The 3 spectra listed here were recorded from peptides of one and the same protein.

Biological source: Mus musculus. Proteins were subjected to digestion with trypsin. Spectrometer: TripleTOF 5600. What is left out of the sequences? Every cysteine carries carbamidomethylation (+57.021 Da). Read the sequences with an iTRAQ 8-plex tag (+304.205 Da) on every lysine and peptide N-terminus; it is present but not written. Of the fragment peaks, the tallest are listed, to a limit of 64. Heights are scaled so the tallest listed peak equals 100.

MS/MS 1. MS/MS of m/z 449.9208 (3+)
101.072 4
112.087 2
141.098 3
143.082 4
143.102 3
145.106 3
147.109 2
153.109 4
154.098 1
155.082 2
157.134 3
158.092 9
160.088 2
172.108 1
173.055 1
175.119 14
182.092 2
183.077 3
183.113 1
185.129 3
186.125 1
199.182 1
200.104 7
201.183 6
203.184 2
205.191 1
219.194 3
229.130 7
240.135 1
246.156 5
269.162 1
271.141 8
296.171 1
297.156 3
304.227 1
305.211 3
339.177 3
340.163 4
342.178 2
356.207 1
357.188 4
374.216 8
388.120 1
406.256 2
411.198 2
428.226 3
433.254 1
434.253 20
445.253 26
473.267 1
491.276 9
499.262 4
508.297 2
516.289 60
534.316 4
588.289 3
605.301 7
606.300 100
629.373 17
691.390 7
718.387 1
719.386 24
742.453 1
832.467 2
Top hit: EGDLLAAQAR, probability 99%
Assigned peaks: {"101.072": "Imm-Q", "112.087": "Imm-R-NH3", "143.082": "internal AA", "157.134": "internal LA-CO", "158.092": "y1-NH3", "172.108": "internal AQ-CO", "173.055": "internal GD", "175.119": "y1", "185.129": "internal LA", "200.104": "internal AQ", "229.130": "y2-NH3", "246.156": "y2", "271.141": "internal AAQ", "305.211": "tag ion", "342.178": "internal AAQA", "356.207": "y3-H2O", "357.188": "y3-NH3", "374.216": "y3", "406.256": "a1", "428.226": "y4-NH3", "434.253": "b1", "445.253": "y4", "473.267": "b2-H2O", "491.276": "b2", "499.262": "y5-NH3", "516.289": "y5", "588.289": "b3-H2O", "606.300": "b3", "629.373": "y6", "691.390": "a4", "719.386": "b4", "742.453": "y7", "832.467": "b5"}

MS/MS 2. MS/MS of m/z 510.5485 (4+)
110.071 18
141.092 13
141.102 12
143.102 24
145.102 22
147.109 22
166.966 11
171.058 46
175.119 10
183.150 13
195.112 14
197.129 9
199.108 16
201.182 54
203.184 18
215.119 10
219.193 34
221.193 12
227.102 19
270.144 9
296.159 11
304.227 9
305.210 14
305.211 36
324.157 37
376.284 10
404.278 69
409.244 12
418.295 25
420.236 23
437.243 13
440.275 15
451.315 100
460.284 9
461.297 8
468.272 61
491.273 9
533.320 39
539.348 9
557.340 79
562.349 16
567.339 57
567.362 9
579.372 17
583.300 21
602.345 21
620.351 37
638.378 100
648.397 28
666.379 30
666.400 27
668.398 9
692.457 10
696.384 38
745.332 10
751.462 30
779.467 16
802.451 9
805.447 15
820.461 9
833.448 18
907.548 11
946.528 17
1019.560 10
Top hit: IDSLSAQLSQLQK, probability 99%
Assigned peaks: {"305.211": "tag ion", "418.295": "b1", "451.315": "y1", "533.320": "b2", "562.349": "y2-NH3", "579.372": "y2", "602.345": "b3-H2O", "620.351": "b3", "692.457": "y3", "802.451": "b5-H2O", "820.461": "b5", "907.548": "y5", "1019.560": "b7"}

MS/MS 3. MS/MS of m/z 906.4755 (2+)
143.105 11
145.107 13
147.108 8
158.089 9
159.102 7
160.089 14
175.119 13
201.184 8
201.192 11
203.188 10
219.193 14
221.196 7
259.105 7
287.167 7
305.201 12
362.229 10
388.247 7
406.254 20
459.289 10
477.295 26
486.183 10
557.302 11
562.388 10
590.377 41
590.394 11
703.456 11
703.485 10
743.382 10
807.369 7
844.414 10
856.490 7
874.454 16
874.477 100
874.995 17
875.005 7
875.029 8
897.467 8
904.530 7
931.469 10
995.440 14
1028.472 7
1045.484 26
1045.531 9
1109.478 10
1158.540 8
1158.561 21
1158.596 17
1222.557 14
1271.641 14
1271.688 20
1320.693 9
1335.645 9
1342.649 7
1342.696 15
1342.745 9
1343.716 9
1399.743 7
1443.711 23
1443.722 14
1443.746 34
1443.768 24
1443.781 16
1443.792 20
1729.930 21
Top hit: TALINSTGEEVAM[Oxidation]R, probability 99%
Assigned peaks: {"158.089": "y1-NH3", "175.119": "y1", "406.254": "b1", "459.289": "b2-H2O", "477.295": "b2", "557.302": "y5-CH4SO", "562.388": "a3", "590.377": "b3", "703.456": "b4", "807.369": "y7", "844.414": "y8-CH4SO", "897.467": "precursor-H2O++", "904.530": "b6", "995.440": "y9", "1045.484": "y10-CH4SO", "1109.478": "y10", "1158.561": "y11-CH4SO", "1222.557": "y11", "1271.641": "y12-CH4SO", "1320.693": "b10", "1335.645": "y12"}

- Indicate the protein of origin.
  Prelamin-A/C (Lmna, P48678).

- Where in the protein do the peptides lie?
  EGDLLAAQAR (124-133), IDSLSAQLSQLQK (299-311), TALINSTGEEVAMR (528-541).

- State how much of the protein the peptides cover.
  The peptides include 37 of the 665 residues of the protein (6%).